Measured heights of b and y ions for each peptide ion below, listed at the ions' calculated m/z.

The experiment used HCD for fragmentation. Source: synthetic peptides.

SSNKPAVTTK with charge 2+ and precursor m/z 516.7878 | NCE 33
147.113   326 <y1>
175.071   96 <b2>
248.160   208 <y2>
289.114   32 <b3>
349.208   218 <y3>
429.756   78 <y8(2+)>
448.277   45 <y4>
473.272   80 <y9(2+)>
519.314   36 <y5>
585.299   56 <b6>
616.366   1000 <y6>
684.367   91 <b7>
744.461   145 <y7>
785.415   73 <b8>
858.504   110 <y8>
886.463   36 <b9>

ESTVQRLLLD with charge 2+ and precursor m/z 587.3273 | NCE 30
134.045   175 <y1>
217.082   131 <b2>
247.129   1000 <y2>
318.130   98 <b3>
351.182   70 <b6(2+)>
360.213   56 <y3>
379.232   8 <y6(2+)>
407.725   189 <b7(2+)>
417.198   31 <b4>
428.766   27 <y7(2+)>
464.267   100 <b8(2+)>
473.297   11 <y4>
479.290   9 <y8(2+)>
520.809   28 <b9(2+)>
629.398   301 <y5>
701.358   139 <b6>
757.457   794 <y6>
814.442   332 <b7>
856.525   371 <y7>
927.526   877 <b8>
957.573   304 <y8>
1040.610   39 <b9>
1044.605   53 <y9>

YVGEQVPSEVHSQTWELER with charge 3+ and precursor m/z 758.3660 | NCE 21
175.119   17 <y1>
263.139   354 <b2>
304.162   5 <y2>
320.160   38 <b3>
417.246   5 <y3>
449.203   91 <b4>
546.288   6 <y4>
577.262   82 <b5>
593.286   20 <y9(2+)>
613.296   10 <b11(2+)>
642.820   49 <y10(2+)>
656.812   7 <b12(2+)>
676.330   200 <b6>
707.341   13 <y11(2+)>
720.841   4 <b13(2+)>
732.367   7 <y5>
750.857   32 <y12(2+)>
771.365   5 <b14(2+)>
799.384   1000 <y13(2+)>
833.415   13 <y6>
848.918   242 <y14(2+)>
912.947   196 <y15(2+)>
928.926   6 <b16(2+)>
961.474   5 <y7>
977.469   54 <y16(2+)>
989.457   18 <b9>
1005.979   922 <y17(2+)>
1048.506   25 <y8>
1055.514   16 <y18(2+)>
1185.565   16 <y9>
1597.760   22 <y13>

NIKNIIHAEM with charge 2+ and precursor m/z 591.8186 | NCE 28
150.058   212 <y1>
228.134   446 <b2>
279.101   133 <y2>
350.138   129 <y3>
356.229   113 <b3>
417.253   940 <b7(2+)>
452.772   554 <b8(2+)>
470.272   104 <b4>
478.255   683 <y8(2+)>
487.197   810 <y4>
517.293   970 <b9(2+)>
534.797   222 <y9(2+)>
600.281   276 <y5>
696.440   421 <b6>
713.365   140 <y6>
827.408   553 <y7>
833.499   279 <b7>
904.536   133 <b8>
955.503   1000 <y8>

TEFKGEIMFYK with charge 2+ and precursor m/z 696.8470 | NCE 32
147.113   350 <y1>
231.098   761 <b2>
310.176   528 <y2>
378.166   78 <b3>
403.208   22 <b7(2+)>
444.220   15 <y7(2+)>
457.245   271 <y3>
506.261   26 <b4>
508.268   223 <y8(2+)>
563.282   45 <b5>
581.802   364 <y9(2+)>
588.285   205 <y4>
623.794   10 <b10(2+)>
646.323   46 <y10(2+)>
692.325   96 <b6>
701.369   144 <y5>
805.409   124 <b7>
830.412   72 <y6>
887.433   1000 <y7>
936.450   168 <b8>
1015.528   332 <y8>
1083.518   119 <b9>
1162.597   275 <y9>
1246.581   27 <b10>
1291.639   10 <y10>

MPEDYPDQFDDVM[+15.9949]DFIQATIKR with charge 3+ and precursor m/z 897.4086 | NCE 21
175.119   74 <y1>
229.101   107 <b2>
303.214   38 <y2>
358.143   144 <b3>
473.170   214 <b4>
488.801   149 <y8(2+)>
588.383   88 <y5>
619.832   53 <y10(2+)>
636.233   551 <b5>
669.366   140 <y11(2+)>
716.441   152 <y6>
726.879   74 <y12(2+)>
829.525   95 <y7>
921.956   107 <y15(2+)>
976.372   66 <b8>
1027.996   1000 <y17(2+)>
1109.528   241 <y18(2+)>
1167.041   115 <y19(2+)>
1231.563   250 <y20(2+)>
1280.089   139 <y21(2+)>

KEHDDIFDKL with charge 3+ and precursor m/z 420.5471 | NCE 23
132.102   222 <y1>
198.106   30 <b3(2+)>
255.619   112 <b4(2+)>
258.145   17 <b2>
260.197   189 <y2>
261.650   133 <y4(2+)>
313.132   476 <b5(2+)>
318.192   49 <y5(2+)>
369.674   229 <b6(2+)>
375.224   224 <y3>
395.204   75 <b3>
443.209   50 <b7(2+)>
500.722   149 <b8(2+)>
501.748   32 <y8(2+)>
510.231   63 <b4>
522.292   1000 <y4>
564.770   89 <b9(2+)>
566.269   84 <y9(2+)>
625.258   425 <b5>
635.376   180 <y5>
738.342   128 <b6>
750.403   101 <y6>
865.430   28 <y7>
885.410   50 <b7>
1000.437   95 <b8>

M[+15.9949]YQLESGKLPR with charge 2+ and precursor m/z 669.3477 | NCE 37
175.119   165 <y1>
272.172   488 <y2>
311.106   366 <b2>
329.206   44 <y6(2+)>
385.256   202 <y3>
393.727   19 <y7(2+)>
439.165   553 <b3>
450.269   39 <y8(2+)>
513.351   69 <y4>
514.298   32 <y9(2+)>
552.249   41 <b4>
570.372   264 <y5>
595.830   26 <y10(2+)>
657.404   815 <y6>
681.291   11 <b5>
786.447   863 <y7>
899.531   1000 <y8>
1027.589   537 <y9>
1190.653   134 <y10>

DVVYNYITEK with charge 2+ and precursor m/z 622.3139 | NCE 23
147.113   18 <y1>
215.103   718 <b2>
276.155   22 <y2>
314.171   293 <b3>
377.203   132 <y3>
465.732   19 <y7(2+)>
477.234   34 <b4>
490.287   57 <y4>
515.266   293 <y8(2+)>
591.277   7 <b5>
653.350   99 <y5>
754.341   25 <b6>
767.393   374 <y6>
867.425   6 <b7>
930.457   1000 <y7>
1029.525   734 <y8>

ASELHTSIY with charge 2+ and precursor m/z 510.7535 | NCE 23
159.076   106 <b2>
182.081   1000 <y1>
288.119   19 <b3>
295.165   125 <y2>
363.674   37 <b7(2+)>
420.217   52 <b8(2+)>
431.719   23 <y7(2+)>
475.235   39 <y8(2+)>
483.245   17 <y4>
538.262   53 <b5>
620.304   43 <y5>
639.310   41 <b6>
726.342   343 <b7>
733.388   74 <y6>
839.426   717 <b8>
862.430   180 <y7>
949.463   81 <y8>

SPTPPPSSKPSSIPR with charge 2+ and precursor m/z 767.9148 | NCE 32
175.119   15 <y1>
185.092   59 <b2>
272.172   14 <y2>
286.140   29 <b3>
383.193   22 <b4>
479.769   8 <y9(2+)>
480.245   9 <b5>
528.296   96 <y10(2+)>
576.822   433 <y11(2+)>
625.349   1000 <y12(2+)>
656.373   77 <y6>
675.872   73 <y13(2+)>
724.399   7 <y14(2+)>
784.468   13 <y7>
871.500   18 <y8>
958.532   17 <y9>
1055.584   166 <y10>
1152.637   212 <y11>
1249.690   127 <y12>
1263.658   5 <b13>
1350.738   37 <y13>